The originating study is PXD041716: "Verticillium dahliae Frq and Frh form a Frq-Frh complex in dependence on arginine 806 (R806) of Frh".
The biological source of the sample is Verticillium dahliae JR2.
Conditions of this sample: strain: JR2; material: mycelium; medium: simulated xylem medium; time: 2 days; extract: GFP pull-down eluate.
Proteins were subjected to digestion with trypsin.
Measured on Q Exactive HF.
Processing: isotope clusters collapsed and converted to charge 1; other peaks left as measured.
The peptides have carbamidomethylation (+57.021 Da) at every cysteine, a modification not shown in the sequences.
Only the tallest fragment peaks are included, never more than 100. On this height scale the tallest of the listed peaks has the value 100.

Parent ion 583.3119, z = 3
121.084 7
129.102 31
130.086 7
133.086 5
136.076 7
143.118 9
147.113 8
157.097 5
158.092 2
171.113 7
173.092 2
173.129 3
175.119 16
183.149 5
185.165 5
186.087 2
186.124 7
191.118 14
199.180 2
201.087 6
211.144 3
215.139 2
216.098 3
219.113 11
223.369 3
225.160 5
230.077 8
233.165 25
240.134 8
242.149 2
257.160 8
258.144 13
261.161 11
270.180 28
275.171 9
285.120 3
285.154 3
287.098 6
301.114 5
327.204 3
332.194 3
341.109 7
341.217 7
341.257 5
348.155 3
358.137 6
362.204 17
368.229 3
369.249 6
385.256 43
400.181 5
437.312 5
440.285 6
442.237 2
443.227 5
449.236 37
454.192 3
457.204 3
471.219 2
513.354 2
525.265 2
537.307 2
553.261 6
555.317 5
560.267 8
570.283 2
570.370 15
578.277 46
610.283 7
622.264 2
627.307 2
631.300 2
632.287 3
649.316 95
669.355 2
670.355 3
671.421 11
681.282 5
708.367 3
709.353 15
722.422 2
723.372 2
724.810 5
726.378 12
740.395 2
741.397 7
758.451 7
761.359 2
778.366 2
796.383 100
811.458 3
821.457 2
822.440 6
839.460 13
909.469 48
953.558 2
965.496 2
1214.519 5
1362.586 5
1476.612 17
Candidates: {"VGIVANDGILFAESSQK": "99%"}
Chemical formula: C77H126N20O26
Intensity explained: 71%
Peaks accounted for:
- 129.102: a2
- 130.086: y1-NH3
- 143.118: internal GI-CO
- 147.113: y1
- 157.097: b2
- 158.092: internal AN-CO
- 171.113: internal GI
- 173.092: y3-NH3²⁺
- 186.087: internal AN
- 191.118: internal FA-CO
- 201.087: internal AE
- 216.098: internal SQ
- 219.113: internal FA
- 230.077: internal ND
- 233.165: internal LF-CO
- 257.160: y2-H2O
- 258.144: y2-NH3
- 261.161: internal LF
- 270.180: b3
- 275.171: y2
- 285.154: internal VAN
- 287.098: internal NDG
- 301.114: internal AND
- 332.194: internal LFA
- 341.217: internal GIVA
- 341.257: a4
- 348.155: internal FAE
- 358.137: internal ANDG
- 362.204: y3
- 369.249: b4
- 400.181: internal VAND
- 440.285: b5
- 449.236: y4
- 537.307: b6-NH3
- 560.267: y5-H2O
- 578.277: y5
- 631.300: y6-H2O
- 632.287: y6-NH3
- 649.316: y6
- 669.355: b7
- 708.367: b8-H2O
- 709.353: b8-NH3
- 726.378: b8
- 778.366: y7-H2O
- 796.383: y7
- 821.457: b9-H2O
- 822.440: b9-NH3
- 839.460: b9
- 909.469: y8